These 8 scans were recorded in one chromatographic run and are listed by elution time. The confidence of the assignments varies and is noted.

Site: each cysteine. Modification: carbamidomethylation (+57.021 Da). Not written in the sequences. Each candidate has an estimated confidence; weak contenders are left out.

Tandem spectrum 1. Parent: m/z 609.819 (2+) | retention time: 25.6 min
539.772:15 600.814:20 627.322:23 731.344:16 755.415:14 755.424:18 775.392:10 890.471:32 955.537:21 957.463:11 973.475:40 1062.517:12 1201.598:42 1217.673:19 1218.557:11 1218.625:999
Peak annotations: 600.814 [p-H2O++]; 731.344 [b7+]; 890.471 [y8+]; 973.475 [b9+]; 1062.517 [y10+]; 1218.625 [p+]
Best match: RGDGPTFIEAR [0.90]
Molecular formula: C52H83N17O17 | Share of listed intensity explained: 86% | From protein: Pyruvate dehydrogenase E1 component subunit alpha (pdhA, A0A3M7LD74) | Organism: Chryseobacterium nematophagum | Precursor neutral mass: 1217.623 Da | Order not fixed by the main ion series: G2-D3, G4-F7, I8-E9, A10-R11

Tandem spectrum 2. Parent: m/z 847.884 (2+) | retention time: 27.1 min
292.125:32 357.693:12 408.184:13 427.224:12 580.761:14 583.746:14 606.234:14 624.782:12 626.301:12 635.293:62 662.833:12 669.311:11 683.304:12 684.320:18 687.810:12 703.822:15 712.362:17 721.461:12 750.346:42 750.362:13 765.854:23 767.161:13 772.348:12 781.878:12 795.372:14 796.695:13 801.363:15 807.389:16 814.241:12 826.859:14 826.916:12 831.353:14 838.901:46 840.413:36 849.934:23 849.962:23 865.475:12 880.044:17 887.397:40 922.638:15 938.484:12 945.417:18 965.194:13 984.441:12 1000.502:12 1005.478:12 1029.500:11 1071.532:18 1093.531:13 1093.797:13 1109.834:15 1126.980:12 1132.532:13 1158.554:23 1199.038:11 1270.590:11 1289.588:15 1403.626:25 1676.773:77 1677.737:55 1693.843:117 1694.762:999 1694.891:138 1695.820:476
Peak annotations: 292.125 [b2+]; 606.234 [b5-H2O+]; 750.346 [y7+]; 887.397 [y8+]; 945.417 [b8+]; 1000.502 [y9+]; 1071.532 [y10+]; 1158.554 [y11+]; 1289.588 [y12+]; 1403.626 [y13+]; 1694.762 [p+]
Best match: YQNMSALHNPYGDGK [0.90]
Molecular formula: C73H107N21O24S | Share of listed intensity explained: 43% | Precursor neutral mass: 1693.753 Da | Order not fixed by the main ion series: Y1-Q2, N9-K15

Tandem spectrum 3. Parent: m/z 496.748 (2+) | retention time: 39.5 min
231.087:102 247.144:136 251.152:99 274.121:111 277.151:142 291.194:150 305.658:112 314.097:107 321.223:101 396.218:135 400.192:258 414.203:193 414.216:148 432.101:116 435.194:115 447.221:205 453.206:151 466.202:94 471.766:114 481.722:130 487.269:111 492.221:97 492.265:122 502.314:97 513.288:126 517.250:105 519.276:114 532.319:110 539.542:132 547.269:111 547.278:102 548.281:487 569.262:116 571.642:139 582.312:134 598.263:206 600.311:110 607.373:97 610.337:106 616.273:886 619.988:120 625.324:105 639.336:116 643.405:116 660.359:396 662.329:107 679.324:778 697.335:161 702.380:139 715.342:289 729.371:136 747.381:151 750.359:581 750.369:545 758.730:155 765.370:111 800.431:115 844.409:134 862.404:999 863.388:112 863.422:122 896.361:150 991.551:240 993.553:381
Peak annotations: 548.281 [y4+]; 679.324 [y5+]; 750.359 [y6+]
Best match: ELAMEMLR [0.90]
Molecular formula: C41H73N11O13S2 | Share of listed intensity explained: 15% | From protein: Peptide chain release factor 1 (prfA, A0A3M7TDR1) | Organism: Chryseobacterium nematophagum | Precursor neutral mass: 991.481 Da | Order not fixed by the main ion series: E1-L2, E5-R8

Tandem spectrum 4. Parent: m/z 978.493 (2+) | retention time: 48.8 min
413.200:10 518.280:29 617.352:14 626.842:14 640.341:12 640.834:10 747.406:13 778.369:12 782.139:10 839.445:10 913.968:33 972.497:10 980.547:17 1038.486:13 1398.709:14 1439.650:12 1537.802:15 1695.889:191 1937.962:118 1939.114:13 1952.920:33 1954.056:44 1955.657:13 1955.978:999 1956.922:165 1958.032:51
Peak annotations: 518.280 [y4+]; 617.352 [y5+]; 839.445 [y14-H2O++]; 913.968 [y15++]; 1398.709 [y11+]; 1695.889 [y14+]; 1955.978 [p+]
Best match: EMPTVDKDLYFVIEEK [0.90]
Molecular formula: C89H138N18O29S | Share of listed intensity explained: 69% | From protein: Protein translocase subunit SecA (secA, A0A3M7TCD5) | Organism: Chryseobacterium nematophagum | Precursor neutral mass: 1954.971 Da | Order not fixed by the main ion series: P3-V5, D6-F11, I13-K16

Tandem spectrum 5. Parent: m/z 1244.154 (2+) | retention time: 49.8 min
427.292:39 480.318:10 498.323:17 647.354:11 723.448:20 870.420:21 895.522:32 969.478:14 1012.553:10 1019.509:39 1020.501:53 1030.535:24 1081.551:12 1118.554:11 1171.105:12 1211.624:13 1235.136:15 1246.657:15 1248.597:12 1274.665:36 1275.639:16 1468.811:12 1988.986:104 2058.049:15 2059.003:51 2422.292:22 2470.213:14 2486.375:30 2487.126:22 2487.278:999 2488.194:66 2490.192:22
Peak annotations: 1012.553 [b9+]; 1171.105 [b21++]; 1235.136 [p-H2O++]; 1248.597 [y10+]; 2487.278 [p+]
Best match: TAIIEKENLGGICLNWGCIPTK [0.60]; alternatively anything else [0.40]
Precursor neutral mass: 2486.293 Da
Likely co-fragmented peptide: TLIVAPQTAGCVGVVPM[Oxidation]QCLQVK, charge 2, m/z 1243.16; its peaks: 427.292 [b4+]; 647.354 [y5+]; 895.522 [b9+]; 1274.665 [y11+]; 2059.003 [y19+]

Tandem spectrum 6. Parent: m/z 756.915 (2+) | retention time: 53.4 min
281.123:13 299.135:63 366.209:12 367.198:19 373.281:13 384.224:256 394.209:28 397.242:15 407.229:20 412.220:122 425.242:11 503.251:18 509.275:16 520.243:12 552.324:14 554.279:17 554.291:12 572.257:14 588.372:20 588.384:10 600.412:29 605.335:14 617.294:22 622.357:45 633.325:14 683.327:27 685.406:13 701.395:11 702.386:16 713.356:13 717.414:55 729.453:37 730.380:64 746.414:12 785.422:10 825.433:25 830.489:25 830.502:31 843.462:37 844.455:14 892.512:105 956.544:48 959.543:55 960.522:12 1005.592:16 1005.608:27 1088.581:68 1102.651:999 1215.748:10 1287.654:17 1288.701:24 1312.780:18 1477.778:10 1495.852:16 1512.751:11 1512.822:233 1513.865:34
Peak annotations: 407.229 [b4-H2O+]; 425.242 [b4+]; 554.279 [b5+]; 588.372 [y5+]; 683.327 [b6+]; 701.395 [y12++]; 717.414 [y6+]; 830.502 [y7+]; 959.543 [y8+]; 1088.581 [y9+]; 1288.701 [y11+]; 1512.822 [p+]
Best match: [Gln->pyro-Glu]-QLSIEELEAEIKK [0.90]
Molecular formula: C67H113N15O24 | Share of listed intensity explained: 20% | Precursor neutral mass: 1511.815 Da | Order not fixed by the main ion series: S3-I4, A9-K13
Likely co-fragmented peptide: SGGPIPIYENLLIK, charge 2, m/z 757.44; its peaks: 299.135 [b4+]; 373.281 [y3+]; 412.220 [b5+]; 509.275 [b6+]; 600.412 [y5+]; 622.357 [b7+]; 729.453 [y6+]; 785.422 [b8+]; 892.512 [y7+]; 1005.592 [y8+]; 1102.651 [y9+]

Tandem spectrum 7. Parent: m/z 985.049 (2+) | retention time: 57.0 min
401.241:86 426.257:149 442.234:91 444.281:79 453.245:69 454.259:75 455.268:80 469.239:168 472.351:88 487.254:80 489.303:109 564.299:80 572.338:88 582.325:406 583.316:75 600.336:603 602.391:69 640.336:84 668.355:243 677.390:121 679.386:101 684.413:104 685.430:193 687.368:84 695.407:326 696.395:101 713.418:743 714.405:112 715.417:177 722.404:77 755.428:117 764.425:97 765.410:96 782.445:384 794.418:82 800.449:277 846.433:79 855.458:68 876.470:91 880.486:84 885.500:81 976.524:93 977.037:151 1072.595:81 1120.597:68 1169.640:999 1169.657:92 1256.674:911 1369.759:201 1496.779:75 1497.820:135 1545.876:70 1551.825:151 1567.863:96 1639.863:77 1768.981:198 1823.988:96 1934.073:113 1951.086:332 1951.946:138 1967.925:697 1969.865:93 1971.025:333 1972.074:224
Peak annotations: 401.241 [b4+]; 472.351 [y4+]; 572.338 [a6+]; 582.325 [b6-H2O+]; 583.316 [b6-NH3+]; 600.336 [b6+]; 695.407 [b7-H2O+]; 696.395 [b7-NH3+]; 713.418 [b7+]; 782.445 [b8-H2O+]; 800.449 [b8+]; 876.470 [y16-NH3++]; 880.486 [b9-NH3+]; 976.524 [p-NH3++]; 1072.595 [y9+]; 1169.640 [y10+]; 1256.674 [y11+]; 1369.759 [y12+]; 1497.820 [y13+]; 1551.825 [y14-NH3+]; 1768.981 [y16+]
Best match: ISLSAQLSPQEVEDLVIK [0.90]
Molecular formula: C87H149N21O30 | Share of listed intensity explained: 52% | From protein: Leucine--tRNA ligase (leuS, A0A3M7L694) | Organism: Chryseobacterium nematophagum | Precursor neutral mass: 1968.083 Da | Order not fixed by the main ion series: I1-S2, L3-S4, Q10-D14, L15-K18

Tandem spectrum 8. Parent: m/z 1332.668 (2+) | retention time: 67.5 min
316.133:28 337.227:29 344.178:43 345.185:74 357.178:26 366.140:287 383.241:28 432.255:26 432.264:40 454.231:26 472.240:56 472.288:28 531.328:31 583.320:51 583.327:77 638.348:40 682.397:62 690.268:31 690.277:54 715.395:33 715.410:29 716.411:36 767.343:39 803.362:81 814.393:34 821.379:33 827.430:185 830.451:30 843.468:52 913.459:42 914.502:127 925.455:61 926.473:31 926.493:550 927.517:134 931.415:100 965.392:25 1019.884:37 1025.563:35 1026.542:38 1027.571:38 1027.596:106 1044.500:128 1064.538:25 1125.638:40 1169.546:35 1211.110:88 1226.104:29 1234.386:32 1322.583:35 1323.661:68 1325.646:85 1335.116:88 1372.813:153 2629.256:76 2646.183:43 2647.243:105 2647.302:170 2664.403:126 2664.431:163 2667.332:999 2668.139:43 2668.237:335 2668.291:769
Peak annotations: 690.277 [b6+]; 715.410 [y6+]; 803.362 [b7+]; 843.468 [y7+]; 914.502 [y8+]; 931.415 [b8+]; 1027.596 [y9+]; 1044.500 [b9+]; 1322.583 [b11+]; 1323.661 [p-H2O++]
Best match: LMTDNDIQLDYTDVLAQAEQLVR [0.90]
Molecular formula: C114H186N30O41S | Share of listed intensity explained: 12% | From protein: Trigger factor (D1631_06480, A0A3M7LB21) | Organism: Chryseobacterium nematophagum | Precursor neutral mass: 2663.321 Da | Order not fixed by the main ion series: L1-D6, D10-Y11, T12-V14, A18-R23

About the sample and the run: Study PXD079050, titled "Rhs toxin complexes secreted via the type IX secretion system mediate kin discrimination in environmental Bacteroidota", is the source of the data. Origin (species): Chryseobacterium nematophagum. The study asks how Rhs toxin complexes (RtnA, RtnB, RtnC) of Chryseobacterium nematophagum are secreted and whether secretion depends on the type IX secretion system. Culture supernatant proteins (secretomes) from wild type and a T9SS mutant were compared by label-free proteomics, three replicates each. Sample conditions: material: culture supernatant (secreted proteins); time: overnight culture; extract: TCA precipitation. Peptides were produced with trypsin as the protease. Data were collected on timsTOF HT.